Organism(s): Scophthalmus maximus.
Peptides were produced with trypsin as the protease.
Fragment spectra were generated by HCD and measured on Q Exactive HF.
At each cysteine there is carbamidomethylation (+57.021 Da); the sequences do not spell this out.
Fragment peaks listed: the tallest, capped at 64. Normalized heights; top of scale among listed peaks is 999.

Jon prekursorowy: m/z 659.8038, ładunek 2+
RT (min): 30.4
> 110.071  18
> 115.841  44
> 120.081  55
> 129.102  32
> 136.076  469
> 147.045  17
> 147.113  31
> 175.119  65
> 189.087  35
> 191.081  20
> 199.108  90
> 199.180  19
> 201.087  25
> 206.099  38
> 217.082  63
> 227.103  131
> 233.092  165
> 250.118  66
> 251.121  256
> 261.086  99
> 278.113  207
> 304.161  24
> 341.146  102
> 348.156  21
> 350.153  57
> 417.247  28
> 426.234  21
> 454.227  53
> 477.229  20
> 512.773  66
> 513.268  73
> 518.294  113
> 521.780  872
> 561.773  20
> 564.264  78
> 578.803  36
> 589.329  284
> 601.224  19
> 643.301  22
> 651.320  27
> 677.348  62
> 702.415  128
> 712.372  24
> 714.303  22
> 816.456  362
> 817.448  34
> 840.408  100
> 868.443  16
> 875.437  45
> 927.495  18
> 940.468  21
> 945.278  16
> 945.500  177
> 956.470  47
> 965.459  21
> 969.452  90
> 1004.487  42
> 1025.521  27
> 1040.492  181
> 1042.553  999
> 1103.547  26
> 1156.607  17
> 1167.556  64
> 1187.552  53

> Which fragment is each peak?
immonium F	120.081
y1-H2O+	129.102
immonium Y	136.076
y1+	147.113
a2+	251.121
internal-FAE	348.156
b3+	350.153
y4+	477.229
y5+	564.264
y6+	677.348
y7+	840.408
y8+	969.452
y9+	1040.492
y10+	1187.552

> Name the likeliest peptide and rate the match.
MFAEYLSNESK
Confidence: high, 99%
Probably co-isolated: YNPENLATLER, 2+, precursor 660.33. Ions: y1+ 175.119, b2+ 278.113, y2+ 304.161, y3+ 417.247, y4+ 518.294, y5+ 589.329, y6+ 702.415, y7+ 816.456, y8+ 945.500, y9+ 1042.553